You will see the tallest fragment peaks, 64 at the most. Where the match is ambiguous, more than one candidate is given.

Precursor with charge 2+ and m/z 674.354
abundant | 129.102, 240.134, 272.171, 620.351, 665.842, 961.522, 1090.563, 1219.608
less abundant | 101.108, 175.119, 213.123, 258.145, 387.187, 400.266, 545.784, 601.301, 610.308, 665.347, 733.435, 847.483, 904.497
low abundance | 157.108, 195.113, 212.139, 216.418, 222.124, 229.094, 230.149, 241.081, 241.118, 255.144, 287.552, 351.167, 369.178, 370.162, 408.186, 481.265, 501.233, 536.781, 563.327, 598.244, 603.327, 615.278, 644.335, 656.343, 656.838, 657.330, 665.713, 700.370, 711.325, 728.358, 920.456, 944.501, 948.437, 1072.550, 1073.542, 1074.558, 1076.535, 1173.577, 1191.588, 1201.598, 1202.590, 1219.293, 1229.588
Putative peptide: KEEGGNLGYKPR [99%]
Molecular formula: C58H94N18O19 | Theoretical neutral mass: 1346.6943 Da | Explained intensity: 81% | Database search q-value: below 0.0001 | From protein: Glutamine synthetase (glnA, Q0RFE4) | Neutral mass: 1346.693 Da
Assignments: y1 (175.119); y2 (272.171); y3 (400.266); y4 (563.327); y5 (620.351); y6 (733.435); y7 (847.483); y8 (904.497); y9 (961.522); y9^2 (481.265); y10 (1090.563); y10^2 (545.784); y11 (1219.608); y11^2 (610.308); b2 (258.145); b3 (387.187); b5 (501.233); b6 (615.278); b7 (728.358); b9 (948.437); b10 (1076.535); y1-H2O (157.108); y2-NH3 (255.144); y5-NH3 (603.327); y9-NH3 (944.501); y10-H2O (1072.550); y10-NH3 (1073.542); y10-H2O^2 (536.781); y11-H2O (1201.598); y11-NH3 (1202.590); y11-H2O^2 (601.301); b2-H2O (240.134); b2-NH3 (241.118); b3-H2O (369.178); b3-NH3 (370.162); b6-NH3 (598.244); b7-NH3 (711.325); a1 (101.108); a2 (230.149); precursor-H2O^2 (665.347); precursor-NH3^2 (665.842); int(GGN) (229.094)

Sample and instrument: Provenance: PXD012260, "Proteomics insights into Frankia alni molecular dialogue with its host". Sampled organism(s): Frankia alni ACN14a. The digestion used trypsin. Acquired on Q Exactive.